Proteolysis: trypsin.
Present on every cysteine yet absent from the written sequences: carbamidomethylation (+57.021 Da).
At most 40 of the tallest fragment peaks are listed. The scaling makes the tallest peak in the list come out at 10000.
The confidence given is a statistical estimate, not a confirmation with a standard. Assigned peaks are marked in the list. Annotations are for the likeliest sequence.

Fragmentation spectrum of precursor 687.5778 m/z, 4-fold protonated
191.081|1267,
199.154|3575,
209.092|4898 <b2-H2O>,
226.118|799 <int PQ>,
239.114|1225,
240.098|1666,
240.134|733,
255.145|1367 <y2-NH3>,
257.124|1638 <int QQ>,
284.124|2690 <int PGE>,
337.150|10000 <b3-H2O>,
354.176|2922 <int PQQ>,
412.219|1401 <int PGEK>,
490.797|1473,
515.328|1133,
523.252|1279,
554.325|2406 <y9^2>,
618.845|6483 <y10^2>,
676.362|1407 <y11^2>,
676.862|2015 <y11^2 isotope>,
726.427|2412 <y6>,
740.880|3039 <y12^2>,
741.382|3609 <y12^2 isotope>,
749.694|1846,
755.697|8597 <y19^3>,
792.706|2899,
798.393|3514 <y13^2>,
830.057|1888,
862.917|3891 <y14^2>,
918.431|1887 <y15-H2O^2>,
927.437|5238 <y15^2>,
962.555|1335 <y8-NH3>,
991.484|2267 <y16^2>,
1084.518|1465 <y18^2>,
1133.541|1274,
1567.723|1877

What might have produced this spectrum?
EPQQPGEKEEDEDEQPRPIPFPR
Match confidence: 99%
Next best: none

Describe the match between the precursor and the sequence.
The mass error is -0.5 ppm, as the calculated m/z is 687.5781.

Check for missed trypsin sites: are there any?
1, located after K8.

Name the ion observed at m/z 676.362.
That peak, m/z 676.362, is y11^2: the last 11 residues (DEQPRPIPFPR), charge 2+.

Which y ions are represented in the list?
y6, y9, y10, y11, y12, y13, y14, y15, y16, y18 and y19.